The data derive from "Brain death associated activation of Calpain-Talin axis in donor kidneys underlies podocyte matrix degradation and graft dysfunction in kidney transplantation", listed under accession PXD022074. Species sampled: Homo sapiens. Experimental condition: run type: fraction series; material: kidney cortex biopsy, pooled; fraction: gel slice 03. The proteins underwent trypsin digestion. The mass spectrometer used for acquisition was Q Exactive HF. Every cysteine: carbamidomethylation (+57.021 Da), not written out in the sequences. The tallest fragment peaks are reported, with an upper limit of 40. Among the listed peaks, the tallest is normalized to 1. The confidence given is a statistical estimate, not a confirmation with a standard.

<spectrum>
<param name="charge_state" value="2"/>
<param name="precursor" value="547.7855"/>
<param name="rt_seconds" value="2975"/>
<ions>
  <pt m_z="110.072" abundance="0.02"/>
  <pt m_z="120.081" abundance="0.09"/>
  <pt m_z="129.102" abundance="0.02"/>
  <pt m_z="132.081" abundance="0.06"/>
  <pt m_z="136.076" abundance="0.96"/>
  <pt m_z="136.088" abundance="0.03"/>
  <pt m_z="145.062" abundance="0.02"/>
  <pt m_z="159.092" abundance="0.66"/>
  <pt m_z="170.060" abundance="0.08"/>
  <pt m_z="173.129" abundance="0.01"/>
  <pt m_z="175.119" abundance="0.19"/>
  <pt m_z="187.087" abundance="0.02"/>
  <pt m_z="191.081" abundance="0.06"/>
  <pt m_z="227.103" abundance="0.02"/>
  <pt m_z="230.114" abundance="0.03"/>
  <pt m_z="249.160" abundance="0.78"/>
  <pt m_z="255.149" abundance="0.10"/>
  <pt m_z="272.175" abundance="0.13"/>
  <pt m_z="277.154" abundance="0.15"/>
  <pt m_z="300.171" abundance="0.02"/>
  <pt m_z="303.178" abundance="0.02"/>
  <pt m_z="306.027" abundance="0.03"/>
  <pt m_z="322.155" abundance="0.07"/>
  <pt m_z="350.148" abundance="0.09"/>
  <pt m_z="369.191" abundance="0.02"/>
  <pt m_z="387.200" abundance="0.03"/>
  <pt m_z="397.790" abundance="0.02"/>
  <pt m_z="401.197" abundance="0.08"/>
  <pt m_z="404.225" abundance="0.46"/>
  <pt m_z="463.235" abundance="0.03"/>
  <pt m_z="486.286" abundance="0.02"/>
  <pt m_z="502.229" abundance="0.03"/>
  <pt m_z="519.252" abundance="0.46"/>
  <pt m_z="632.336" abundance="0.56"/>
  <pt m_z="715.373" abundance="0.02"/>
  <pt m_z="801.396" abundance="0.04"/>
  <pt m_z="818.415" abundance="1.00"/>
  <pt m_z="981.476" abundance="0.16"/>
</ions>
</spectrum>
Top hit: LYWIDTQR [99%]
Theoretical neutral mass: 1093.5556 Da | Precursor mass error: +0.7 ppm | Share of listed intensity explained: 90% | Bonds covered: 7 of 7 | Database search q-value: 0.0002 | Protein's organism: Homo sapiens | Observed mass: 1093.556 Da | Stretches of unproven order: none
Annotation:
immonium Y	136.076
immonium W	159.092
y1	175.119
internal TQ	230.114
a2	249.160
internal WI-CO	272.175
b2	277.154
internal WI	300.171
y2	303.178
internal YW-CO	322.155
internal YW	350.148
y3-NH3	387.200
y6-NH3²⁺	401.197
y3	404.225
b3	463.235
y4-NH3	502.229
y4	519.252
y5	632.336
y6-NH3	801.396
y6	818.415
y7	981.476